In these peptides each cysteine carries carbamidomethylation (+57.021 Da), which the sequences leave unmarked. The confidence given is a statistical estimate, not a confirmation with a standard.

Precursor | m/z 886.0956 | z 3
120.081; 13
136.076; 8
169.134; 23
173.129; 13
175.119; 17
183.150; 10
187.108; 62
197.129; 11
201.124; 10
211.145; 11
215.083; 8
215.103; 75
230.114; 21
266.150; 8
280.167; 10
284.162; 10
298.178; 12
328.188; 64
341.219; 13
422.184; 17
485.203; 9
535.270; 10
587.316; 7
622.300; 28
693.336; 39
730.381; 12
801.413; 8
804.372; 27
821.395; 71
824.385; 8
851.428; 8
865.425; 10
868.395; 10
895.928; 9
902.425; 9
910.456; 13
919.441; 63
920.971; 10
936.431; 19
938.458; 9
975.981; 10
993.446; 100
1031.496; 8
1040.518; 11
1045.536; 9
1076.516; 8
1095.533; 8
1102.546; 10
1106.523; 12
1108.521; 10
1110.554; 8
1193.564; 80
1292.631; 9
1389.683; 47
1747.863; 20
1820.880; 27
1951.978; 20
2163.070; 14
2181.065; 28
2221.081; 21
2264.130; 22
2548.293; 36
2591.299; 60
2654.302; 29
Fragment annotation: y1+ at 175.12, y3+ at 422.18, y4+ at 535.27, y5+ at 622.30, y6+ at 693.34, y7+ at 821.40, y8+ at 936.43, y9+ at 993.45, y10+ at 1106.52, y11+ at 1193.56, y12+ at 1292.63, y13+ at 1389.68, b2+ at 215.10, y7-NH3+ at 804.37, a2+ at 187.11, int(PV-CO) at 169.13, int(LS-CO) at 173.13, int(PL-CO) at 183.15, int(PV) at 197.13, int(LS) at 201.12, int(PL) at 211.15, int(TQ) at 230.11, int(PVS-H2O) at 266.15, int(PLS-H2O) at 280.17, int(PVS) at 284.16, int(PLS) at 298.18
Best hit: DVVMTQT[+79.9663]PLSLPVSLGDQASISCR at M+2 - 0.60; or DVVMT[+79.9663]QTPLSLPVSLGDQASISCR at M+2 - 0.25; or DVVMTQTPLS[+79.9663]LPVSLGDQASISCR at M+2 - 0.15
The peaks do not settle the modification site.

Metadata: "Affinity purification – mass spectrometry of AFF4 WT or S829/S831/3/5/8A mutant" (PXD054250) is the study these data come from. The specimen is from Homo sapiens. Experimental condition: strain: HEK293T; material: cells; treatment: insulin; dose: 100 nM; time: 30 min; extract: anti-FLAG immunoprecipitation. Enzyme: trypsin. Mass spectrometer used: Orbitrap Fusion Lumos. Charge deconvolution was applied to those fragments whose charge was readable.